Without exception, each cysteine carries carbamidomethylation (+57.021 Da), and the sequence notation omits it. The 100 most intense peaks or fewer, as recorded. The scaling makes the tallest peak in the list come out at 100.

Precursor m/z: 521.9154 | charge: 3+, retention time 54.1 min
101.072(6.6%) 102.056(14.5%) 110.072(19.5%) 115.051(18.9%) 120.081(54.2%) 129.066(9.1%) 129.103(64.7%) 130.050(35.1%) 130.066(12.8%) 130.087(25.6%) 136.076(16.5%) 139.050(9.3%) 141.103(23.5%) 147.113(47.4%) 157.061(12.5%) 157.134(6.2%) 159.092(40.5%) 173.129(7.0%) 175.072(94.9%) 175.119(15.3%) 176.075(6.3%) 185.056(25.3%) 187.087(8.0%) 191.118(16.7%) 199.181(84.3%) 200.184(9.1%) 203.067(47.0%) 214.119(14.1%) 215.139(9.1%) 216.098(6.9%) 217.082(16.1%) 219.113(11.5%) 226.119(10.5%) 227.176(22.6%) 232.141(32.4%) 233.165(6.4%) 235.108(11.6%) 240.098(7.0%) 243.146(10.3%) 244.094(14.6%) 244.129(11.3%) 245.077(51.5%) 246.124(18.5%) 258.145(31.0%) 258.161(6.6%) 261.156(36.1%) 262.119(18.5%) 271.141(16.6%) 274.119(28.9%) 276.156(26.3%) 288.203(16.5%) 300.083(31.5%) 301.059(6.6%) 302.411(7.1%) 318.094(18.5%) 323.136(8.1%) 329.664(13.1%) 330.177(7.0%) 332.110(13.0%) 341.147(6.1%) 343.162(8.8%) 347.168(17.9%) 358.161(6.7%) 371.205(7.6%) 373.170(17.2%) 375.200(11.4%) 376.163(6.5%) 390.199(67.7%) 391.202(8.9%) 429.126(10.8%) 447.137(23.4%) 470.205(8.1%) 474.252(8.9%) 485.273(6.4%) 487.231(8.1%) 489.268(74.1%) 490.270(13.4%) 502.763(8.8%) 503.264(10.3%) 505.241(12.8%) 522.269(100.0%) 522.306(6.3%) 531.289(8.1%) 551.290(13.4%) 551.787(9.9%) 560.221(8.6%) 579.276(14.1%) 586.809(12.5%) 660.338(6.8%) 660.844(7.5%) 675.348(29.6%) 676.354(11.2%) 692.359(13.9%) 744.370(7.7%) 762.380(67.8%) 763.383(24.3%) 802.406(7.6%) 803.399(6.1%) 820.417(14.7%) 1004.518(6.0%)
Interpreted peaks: y1 +K at 147.113, y2 +E at 276.156, y3 +N at 390.199, y4 +V at 489.268, y5 +W at 675.348, y6 +S at 762.380, y7 +K[GG] at 1004.518, y7 2+ at 502.763, b2 +DS at 203.067, b3 +D at 318.094, b4 +E at 447.137, b5 +L at 560.221, y1-H2O at 129.103, y1-NH3 at 130.087, y2-H2O at 258.145, y3-NH3 at 373.170, y5-NH3 2+ at 329.664, y6-H2O at 744.370, b2-H2O at 185.056, b3-H2O at 300.083, b4-H2O at 429.126, a2 at 175.072, int VN at 214.119, int NE-CO at 216.098, int DE-CO at 217.082, int NE at 244.094, int DE at 245.077, int SW-CO at 246.124, int SW at 274.119, int K[GG]S at 330.177, int SDE at 332.110, int VNE at 343.162, int DEL at 358.161, int ELK[GG] at 485.273, int SWVN at 487.231, imm(E) at 102.056, imm(W) at 159.092, a2 isotope at 176.075, y3 isotope at 391.202, y4 isotope at 490.270, y7 2+ isotope at 503.264, y5 isotope at 676.354, y6 isotope at 763.383
ID: DSDELK[GG]SWVNEK
Reliability: 0.99
Modified residues: a diglycine remnant of ubiquitin on K6; Explained intensity: 54%; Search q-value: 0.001; Protein's organism: Homo sapiens; Precursor neutral mass: 1562.724 Da

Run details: Organism(s): Homo sapiens. Sample details: strain: U2OS; material: cells; treatment: MG132 (proteasome inhibitor); dose: 10 µM; time: 4 h; medium: DMEM with 10% fetal bovine serum; extract: diGly (K-ε-GG) antibody enrichment; fraction: pool P2. enzyme=trypsin. Acquisition details: instrument Q Exactive, fragmentation HCD.